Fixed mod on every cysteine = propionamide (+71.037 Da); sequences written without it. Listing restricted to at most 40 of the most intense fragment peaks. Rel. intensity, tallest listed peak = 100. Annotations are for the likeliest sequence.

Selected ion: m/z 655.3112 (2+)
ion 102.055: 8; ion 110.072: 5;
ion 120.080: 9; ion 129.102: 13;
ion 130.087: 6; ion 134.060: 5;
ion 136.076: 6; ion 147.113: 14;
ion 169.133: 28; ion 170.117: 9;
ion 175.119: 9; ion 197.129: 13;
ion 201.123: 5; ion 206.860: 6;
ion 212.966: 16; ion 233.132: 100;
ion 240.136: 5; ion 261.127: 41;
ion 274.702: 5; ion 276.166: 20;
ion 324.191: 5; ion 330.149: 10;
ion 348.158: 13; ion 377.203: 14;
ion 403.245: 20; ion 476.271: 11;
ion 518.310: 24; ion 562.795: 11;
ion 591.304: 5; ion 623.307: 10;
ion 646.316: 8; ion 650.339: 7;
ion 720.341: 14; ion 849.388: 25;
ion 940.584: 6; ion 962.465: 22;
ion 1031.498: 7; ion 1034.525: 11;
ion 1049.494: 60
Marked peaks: a2 233.132, y9 1049.494, b2 261.127, y7 849.388, y8 962.465, y6 720.341, y3 377.203, y1 147.113, b2-CH4SO 197.129, y1-H2O 129.102, b3 348.158, y4 476.271, b3-H2O 330.149, imm E 102.055, precursor-H2O++ 646.316, y9-H2O 1031.498, y1-NH3 130.087, y5 591.304, int. LS 201.123
Peptide call: M[+15.9949]LSLEEDVTEK
Conf.: 99%
Other possibilities: n/a
PTMs: oxidation on M1
Elemental formula: C54H92N12O23S
Monoisotopic mass: 1308.6119 Da
Precursor mass error: -3.1 ppm
Matched intensity: 64%
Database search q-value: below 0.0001
Observed mass: 1308.608 Da
Residues the ladder does not order: M1-L2, T9-E10

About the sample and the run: Sample origin: Bos taurus. Peptides were produced with trypsin as the protease. Instrument of acquisition: Q Exactive HF.